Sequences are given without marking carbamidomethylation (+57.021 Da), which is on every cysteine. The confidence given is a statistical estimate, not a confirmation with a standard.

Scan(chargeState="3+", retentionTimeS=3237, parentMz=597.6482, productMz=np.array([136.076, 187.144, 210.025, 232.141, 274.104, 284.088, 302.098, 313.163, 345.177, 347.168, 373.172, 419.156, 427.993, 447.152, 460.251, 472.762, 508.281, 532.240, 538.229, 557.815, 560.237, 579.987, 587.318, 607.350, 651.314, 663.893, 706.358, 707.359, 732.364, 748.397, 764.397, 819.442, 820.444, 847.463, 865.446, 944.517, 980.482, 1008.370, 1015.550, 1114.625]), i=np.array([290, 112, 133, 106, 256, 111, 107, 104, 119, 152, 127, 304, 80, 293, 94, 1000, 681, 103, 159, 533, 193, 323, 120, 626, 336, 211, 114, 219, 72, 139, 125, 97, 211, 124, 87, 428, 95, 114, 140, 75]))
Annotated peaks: 136.076 (Imm-Y), 274.104 (a3), 284.088 (b3-H2O), 302.098 (b3), 345.177 (internal-TDK), 373.172 (internal-VGTD), 447.152 (b4-H2O), 472.762 (y9²⁺), 508.281 (y10²⁺), 557.815 (y11²⁺), 560.237 (b5-H2O), 607.350 (y12²⁺), 663.893 (y13²⁺), 748.397 (y7), 847.463 (y8), 944.517 (y9), 1015.550 (y10), 1114.625 (y11)
Likeliest peptide: EGDYLVVAPVGTDKATR
Est. probability: 99%
Calculated monoisotopic mass: 1789.9210 Da
Precursor error: +1.0 ppm
Intensity explained: 63%
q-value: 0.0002
Protein match: Large ribosomal subunit protein uL6 (rplF, Q3ZZN4)
Protein positions: 46-62
Organism: Dehalococcoides mccartyi
Measured neutral mass: 1789.923 Da
Order not fixed by the main ion series: E1-D3, G11-R17

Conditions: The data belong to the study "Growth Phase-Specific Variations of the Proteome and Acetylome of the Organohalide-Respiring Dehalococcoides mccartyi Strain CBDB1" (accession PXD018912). The sample was obtained from Dehalococcoides mccartyi CBDB1. Experimental condition: strain: CBDB1; material: cells; medium: carbonate-buffered synthetic medium with acetate, hydrogen and 1,2,3-trichlorobenzene. The protease here was trypsin.